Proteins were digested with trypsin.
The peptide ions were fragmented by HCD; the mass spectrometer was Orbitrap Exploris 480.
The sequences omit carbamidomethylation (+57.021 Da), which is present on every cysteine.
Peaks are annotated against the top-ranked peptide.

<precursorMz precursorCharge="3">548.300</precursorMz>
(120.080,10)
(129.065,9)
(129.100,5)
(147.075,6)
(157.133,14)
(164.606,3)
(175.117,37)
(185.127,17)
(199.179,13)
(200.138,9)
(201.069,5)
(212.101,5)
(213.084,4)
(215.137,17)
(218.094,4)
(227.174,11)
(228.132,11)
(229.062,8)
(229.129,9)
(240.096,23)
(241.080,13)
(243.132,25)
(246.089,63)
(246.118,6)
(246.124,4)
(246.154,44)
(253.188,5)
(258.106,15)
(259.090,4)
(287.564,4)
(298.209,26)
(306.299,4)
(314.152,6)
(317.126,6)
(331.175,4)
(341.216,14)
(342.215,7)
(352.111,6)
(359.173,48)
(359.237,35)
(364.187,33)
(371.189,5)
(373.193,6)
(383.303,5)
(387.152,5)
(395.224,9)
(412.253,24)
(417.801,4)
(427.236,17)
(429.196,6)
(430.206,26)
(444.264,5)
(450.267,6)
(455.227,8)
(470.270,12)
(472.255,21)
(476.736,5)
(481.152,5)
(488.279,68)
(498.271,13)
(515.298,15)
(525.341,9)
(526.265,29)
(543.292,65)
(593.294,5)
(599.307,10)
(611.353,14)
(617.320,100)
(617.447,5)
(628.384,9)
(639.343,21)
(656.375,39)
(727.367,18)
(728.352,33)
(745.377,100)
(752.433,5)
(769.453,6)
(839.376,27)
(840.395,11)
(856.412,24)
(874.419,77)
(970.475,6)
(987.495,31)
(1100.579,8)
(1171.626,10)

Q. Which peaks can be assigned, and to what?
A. 175.117 -> y1, 246.154 -> y2, 359.237 -> y3, 488.279 -> y4, 617.320 -> y5, 745.377 -> y6, 373.193 -> y6^2, 874.419 -> y7, 987.495 -> y8, 1100.579 -> y9, 1171.626 -> y10, 246.089 -> b2, 359.173 -> b3, 472.255 -> b4, 543.292 -> b5, 656.375 -> b6, 769.453 -> b7, 229.129 -> y2-17, 342.215 -> y3-17, 470.270 -> y4-18, 599.307 -> y5-18, 727.367 -> y6-18, 728.352 -> y6-17, 364.187 -> y6-18^2, 856.412 -> y7-18, 429.196 -> y7-17^2, 970.475 -> y8-17, 229.062 -> b2-17, 455.227 -> b4-17, 526.265 -> b5-17, 639.343 -> b6-17, 752.433 -> b7-17, 218.094 -> a2, 331.175 -> a3, 515.298 -> a5, 628.384 -> a6, 157.133 -> internal IA-28, 185.127 -> internal IA, 199.179 -> internal LI-28, 200.138 -> internal NL-28, 215.137 -> internal LE-28, 227.174 -> internal LI, 228.132 -> internal NL, 240.096 -> internal EQ-18, 241.080 -> internal EE-18, 243.132 -> internal LE, 258.106 -> internal EQ, 259.090 -> internal EE, 298.209 -> internal LIA, 341.216 -> internal NLI, 371.189 -> internal LEQ, 412.253 -> internal NLIA

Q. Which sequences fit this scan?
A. MNLIAILEQEEIAR, probability 99%

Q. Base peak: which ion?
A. m/z 745.377 is identified as y6, representing the last 6 residues (QEEIAR), charge 1+.